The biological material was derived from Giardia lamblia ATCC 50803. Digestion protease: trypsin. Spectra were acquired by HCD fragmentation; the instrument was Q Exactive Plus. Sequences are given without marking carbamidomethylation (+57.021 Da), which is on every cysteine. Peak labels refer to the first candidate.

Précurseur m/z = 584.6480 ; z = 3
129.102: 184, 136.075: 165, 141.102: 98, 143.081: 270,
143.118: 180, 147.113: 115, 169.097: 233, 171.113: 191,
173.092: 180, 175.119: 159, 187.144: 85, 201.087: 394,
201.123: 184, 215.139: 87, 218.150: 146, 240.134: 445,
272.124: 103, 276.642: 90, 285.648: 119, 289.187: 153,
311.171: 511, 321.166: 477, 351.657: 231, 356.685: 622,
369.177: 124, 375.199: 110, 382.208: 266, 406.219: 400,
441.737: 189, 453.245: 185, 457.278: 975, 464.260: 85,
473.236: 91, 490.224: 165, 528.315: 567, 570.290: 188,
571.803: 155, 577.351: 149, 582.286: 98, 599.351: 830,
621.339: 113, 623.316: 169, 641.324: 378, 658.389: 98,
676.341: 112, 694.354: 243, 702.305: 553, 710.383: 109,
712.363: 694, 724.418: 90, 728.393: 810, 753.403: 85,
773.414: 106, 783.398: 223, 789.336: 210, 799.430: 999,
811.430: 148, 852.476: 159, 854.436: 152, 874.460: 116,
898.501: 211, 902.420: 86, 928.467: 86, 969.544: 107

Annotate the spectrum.
y1 +K = 147.113, y2 +A = 218.150, y3 +A = 289.187, y5 +PA = 457.278, y6 +A = 528.315, y7 +A = 599.351, y8 +E = 728.393, y9 +A = 799.430, y10 +V = 898.501, y11 +A = 969.544, b2 +AA = 143.081, b3 +P = 240.134, b4 +A = 311.171, b5 +A = 382.208, b6 +A = 453.245, b8 +ST = 641.324, b9 +A = 712.363, b10 +A = 783.398, b11 +A = 854.436, y1-H2O = 129.102, y2-NH3 = 201.123, y8-H2O = 710.383, b8-H2O = 623.316, b9-H2O = 694.354, internal AP-CO = 141.102, internal AV-CO = 143.118, internal AP = 169.097, internal AV = 171.113, internal TA = 173.092, internal AE = 201.087, internal AEA = 272.124, internal EAAP = 369.177

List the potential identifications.
1. AAPAAASTAAAVAEAAPAAAK, high

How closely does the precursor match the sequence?
theoretical_mz=584.6477; error=+0.5 ppm.

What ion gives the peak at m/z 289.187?
The signal at m/z 289.187 is annotated y3: the last 3 residues (AAK), charge 1+.